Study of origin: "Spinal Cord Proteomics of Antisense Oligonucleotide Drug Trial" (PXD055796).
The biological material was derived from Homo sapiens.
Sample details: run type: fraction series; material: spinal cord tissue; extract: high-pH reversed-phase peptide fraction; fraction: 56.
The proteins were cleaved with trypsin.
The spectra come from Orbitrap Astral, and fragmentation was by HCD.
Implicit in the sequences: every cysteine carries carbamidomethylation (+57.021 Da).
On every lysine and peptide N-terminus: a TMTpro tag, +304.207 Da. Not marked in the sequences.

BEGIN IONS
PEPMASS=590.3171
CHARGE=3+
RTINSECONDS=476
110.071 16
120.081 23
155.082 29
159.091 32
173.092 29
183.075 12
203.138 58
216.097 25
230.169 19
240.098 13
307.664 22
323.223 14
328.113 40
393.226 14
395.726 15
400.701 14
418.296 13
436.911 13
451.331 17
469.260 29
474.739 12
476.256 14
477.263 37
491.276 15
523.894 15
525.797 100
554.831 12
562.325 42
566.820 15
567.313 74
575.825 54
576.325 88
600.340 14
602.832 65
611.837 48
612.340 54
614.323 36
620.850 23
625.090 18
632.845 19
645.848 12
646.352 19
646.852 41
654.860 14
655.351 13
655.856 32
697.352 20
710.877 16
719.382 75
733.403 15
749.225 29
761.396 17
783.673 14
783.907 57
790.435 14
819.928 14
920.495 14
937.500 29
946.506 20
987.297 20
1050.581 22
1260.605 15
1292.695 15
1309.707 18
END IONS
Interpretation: RAEEFLTASQEAL, 99%
Precursor mass error: -1.9 ppm; Matched intensity: 54%; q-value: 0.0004; Source protein: Serine/threonine-protein phosphatase 2A 56 kDa regulatory subunit delta isoform (PPP2R5D, Q14738); Species: Homo sapiens; Measured neutral mass: 1767.929 Da; Order taken from the database: R1-E4, A12-L13
Fragment annotation: Imm-F at 120.081, int(TA-H2O) at 155.082, int(TA) at 173.092, y2 at 203.138, int(SQ) at 216.097, b4²⁺ at 395.726, b5²⁺ at 469.260, b6²⁺ at 525.797, b7-H2O²⁺ at 567.313, b7²⁺ at 576.325, b8-H2O²⁺ at 602.832, b8²⁺ at 611.837, b8²⁺ iso1 at 612.340, b9-H2O²⁺ at 646.352, b9-NH3²⁺ at 646.852, b9²⁺ at 655.351, b10-NH3²⁺ at 710.877, b10²⁺ at 719.382, b11²⁺ at 783.907, b4 at 790.435, b5 at 937.500, b6 at 1050.581, b9-NH3 at 1292.695, b9 at 1309.707